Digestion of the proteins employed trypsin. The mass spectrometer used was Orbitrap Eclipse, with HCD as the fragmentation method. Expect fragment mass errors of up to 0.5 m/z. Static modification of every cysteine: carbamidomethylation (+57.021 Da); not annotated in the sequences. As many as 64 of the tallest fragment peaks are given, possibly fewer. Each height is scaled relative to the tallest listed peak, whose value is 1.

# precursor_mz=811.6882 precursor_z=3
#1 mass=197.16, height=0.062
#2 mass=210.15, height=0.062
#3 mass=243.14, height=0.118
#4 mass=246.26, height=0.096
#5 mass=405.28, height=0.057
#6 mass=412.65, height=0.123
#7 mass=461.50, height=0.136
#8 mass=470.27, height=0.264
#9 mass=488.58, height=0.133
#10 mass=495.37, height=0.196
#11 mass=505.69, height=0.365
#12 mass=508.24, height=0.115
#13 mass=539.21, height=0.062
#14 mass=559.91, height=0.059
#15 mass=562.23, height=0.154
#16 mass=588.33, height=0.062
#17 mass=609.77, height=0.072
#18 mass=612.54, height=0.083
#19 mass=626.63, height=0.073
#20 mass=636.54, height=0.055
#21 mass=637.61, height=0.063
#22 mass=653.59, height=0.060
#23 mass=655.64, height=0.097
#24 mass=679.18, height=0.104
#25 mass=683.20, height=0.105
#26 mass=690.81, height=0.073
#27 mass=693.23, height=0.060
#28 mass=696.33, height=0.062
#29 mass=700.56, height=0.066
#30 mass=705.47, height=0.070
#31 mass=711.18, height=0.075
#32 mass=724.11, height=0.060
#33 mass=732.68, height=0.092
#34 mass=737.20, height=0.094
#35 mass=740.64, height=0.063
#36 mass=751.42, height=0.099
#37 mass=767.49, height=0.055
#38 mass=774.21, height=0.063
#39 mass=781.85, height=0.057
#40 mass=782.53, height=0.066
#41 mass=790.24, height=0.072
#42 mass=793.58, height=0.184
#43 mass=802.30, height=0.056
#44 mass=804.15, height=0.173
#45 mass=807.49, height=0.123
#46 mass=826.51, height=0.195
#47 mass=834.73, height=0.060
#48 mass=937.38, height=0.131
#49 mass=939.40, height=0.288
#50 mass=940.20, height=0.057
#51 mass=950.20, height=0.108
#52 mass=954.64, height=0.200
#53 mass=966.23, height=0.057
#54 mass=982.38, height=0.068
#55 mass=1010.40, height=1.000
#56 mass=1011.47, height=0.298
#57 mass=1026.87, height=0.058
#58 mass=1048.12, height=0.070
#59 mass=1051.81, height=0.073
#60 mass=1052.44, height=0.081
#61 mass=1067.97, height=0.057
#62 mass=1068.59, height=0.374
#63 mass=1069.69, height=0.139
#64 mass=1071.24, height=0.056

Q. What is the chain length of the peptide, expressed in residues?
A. Its length is 21 residues.

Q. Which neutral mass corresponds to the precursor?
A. Applying (m/z − 1.00728) × 3 yields 2432.043 Da.

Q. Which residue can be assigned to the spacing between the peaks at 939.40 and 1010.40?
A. The observed gap, 71.00, agrees with the residue mass of alanine (A), 71.04.

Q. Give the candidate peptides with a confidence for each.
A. HQNQDNSDAIELNQDSENSFK
Confidence: confident

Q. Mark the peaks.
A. y_4 = 495.37, y_7 = 826.51, y_8 = 954.64, y_9 = 1068.59, b_4 = 508.24, b_6 = 737.20, b_7++ = 412.65, b_8 = 939.40, b_8++ = 470.27, b_9 = 1010.40, b_9++ = 505.69, b_10++ = 562.23, b_13++ = 740.64, b_7-NH3 = 807.49, b_9 13C = 1011.47, y_9 13C = 1069.69

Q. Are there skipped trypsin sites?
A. No missed cleavages.

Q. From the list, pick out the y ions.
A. y4, y7, y8 and y9.

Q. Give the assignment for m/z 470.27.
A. What appears at m/z 470.27 is b_8++, namely the first 8 residues (HQNQDNSD), charge 2+.

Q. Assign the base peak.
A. The peak at m/z 1010.40 comes from b_9, that is, the first 9 residues (HQNQDNSDA), charge 1+.